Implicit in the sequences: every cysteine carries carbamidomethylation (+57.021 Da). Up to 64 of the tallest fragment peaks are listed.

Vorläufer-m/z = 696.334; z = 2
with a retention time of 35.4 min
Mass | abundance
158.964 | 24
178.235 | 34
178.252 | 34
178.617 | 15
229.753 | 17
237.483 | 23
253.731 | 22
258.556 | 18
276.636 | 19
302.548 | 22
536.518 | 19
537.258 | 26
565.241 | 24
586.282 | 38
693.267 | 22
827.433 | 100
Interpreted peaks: [(827.433, "y8"), (565.241, "b4")]
Call: YYTHPPEQGTAK
P(correct): 60%
Precursor neutral mass: 1390.653 Da

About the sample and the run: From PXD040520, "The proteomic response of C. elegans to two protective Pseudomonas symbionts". The sample under study is from Caenorhabditis elegans. The sample: material: whole body; genotype: wild type; treatment: Pseudomonas lurida MYb11; time: 12 h post L4 (young adult); medium: peptone-free medium plates. The peptides come from proteins digested with trypsin. Peptides were fragmented with HCD and the spectra were recorded on Orbitrap Fusion Lumos.